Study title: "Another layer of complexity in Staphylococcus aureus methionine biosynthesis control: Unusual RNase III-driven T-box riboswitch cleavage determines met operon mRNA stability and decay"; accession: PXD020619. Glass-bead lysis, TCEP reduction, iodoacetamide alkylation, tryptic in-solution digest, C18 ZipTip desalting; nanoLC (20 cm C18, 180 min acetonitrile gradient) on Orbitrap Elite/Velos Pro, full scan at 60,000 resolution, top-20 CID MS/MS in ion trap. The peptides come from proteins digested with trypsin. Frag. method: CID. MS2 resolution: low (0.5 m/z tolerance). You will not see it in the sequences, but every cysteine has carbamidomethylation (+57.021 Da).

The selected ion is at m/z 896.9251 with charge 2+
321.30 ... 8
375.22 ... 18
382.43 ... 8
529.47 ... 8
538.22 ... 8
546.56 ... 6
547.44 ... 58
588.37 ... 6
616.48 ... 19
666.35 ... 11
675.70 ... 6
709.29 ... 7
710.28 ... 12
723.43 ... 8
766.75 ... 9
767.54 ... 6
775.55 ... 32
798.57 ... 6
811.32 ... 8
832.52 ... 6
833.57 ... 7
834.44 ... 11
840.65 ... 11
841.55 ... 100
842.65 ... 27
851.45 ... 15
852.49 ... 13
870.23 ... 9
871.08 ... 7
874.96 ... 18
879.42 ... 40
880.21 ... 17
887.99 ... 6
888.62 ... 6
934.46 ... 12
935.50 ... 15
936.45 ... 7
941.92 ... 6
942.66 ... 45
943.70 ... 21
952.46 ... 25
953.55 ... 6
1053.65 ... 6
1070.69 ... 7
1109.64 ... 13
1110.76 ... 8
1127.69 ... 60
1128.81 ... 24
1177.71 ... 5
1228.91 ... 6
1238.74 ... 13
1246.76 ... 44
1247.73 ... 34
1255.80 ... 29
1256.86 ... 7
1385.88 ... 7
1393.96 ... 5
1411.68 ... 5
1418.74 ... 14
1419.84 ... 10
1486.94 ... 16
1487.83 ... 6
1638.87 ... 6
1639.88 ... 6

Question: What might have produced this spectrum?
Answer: {"NEMYQGQTPQSFNIK(+8.01)": "near certain, 99%"}

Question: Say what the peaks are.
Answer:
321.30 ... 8 ?
375.22 ... 18 b(3)
382.43 ... 8 y(3)
529.47 ... 8 y(4)
538.22 ... 8 b(4)
546.56 ... 6 ?
547.44 ... 58 ?
588.37 ... 6 ?
616.48 ... 19 y(5)
666.35 ... 11 b(5)
675.70 ... 6 ?
709.29 ... 7 ?
710.28 ... 12 y(12)^2
723.43 ... 8 b(6)
766.75 ... 9 ?
767.54 ... 6 ?
775.55 ... 32 y(13)^2
798.57 ... 6 ?
811.32 ... 8 ?
832.52 ... 6 ?
833.57 ... 7 ?
834.44 ... 11 b(7)-NH3
840.65 ... 11 ?
841.55 ... 100 y(7)
842.65 ... 27 y(7) 13C
851.45 ... 15 b(7)
852.49 ... 13 ?
870.23 ... 9 ?
871.08 ... 7 ?
874.96 ... 18 ?
879.42 ... 40 ?
880.21 ... 17 ?
887.99 ... 6 prec-H2O^2
888.62 ... 6 ?
934.46 ... 12 b(8)-H2O
935.50 ... 15 b(8)-NH3
936.45 ... 7 b(8)-NH3 13C
941.92 ... 6 ?
942.66 ... 45 y(8)
943.70 ... 21 y(8) 13C
952.46 ... 25 b(8)
953.55 ... 6 b(8) 13C
1053.65 ... 6 y(9)-NH3
1070.69 ... 7 y(9)
1109.64 ... 13 y(10)-H2O
1110.76 ... 8 ?
1127.69 ... 60 y(10)
1128.81 ... 24 y(10) 13C
1177.71 ... 5 b(10)
1228.91 ... 6 ?
1238.74 ... 13 y(11)-NH3
1246.76 ... 44 ?
1247.73 ... 34 ?
1255.80 ... 29 y(11)
1256.86 ... 7 y(11) 13C
1385.88 ... 7 ?
1393.96 ... 5 ?
1411.68 ... 5 b(12)
1418.74 ... 14 y(12)
1419.84 ... 10 y(12) 13C
1486.94 ... 16 ?
1487.83 ... 6 ?
1638.87 ... 6 b(14)
1639.88 ... 6 b(14) 13C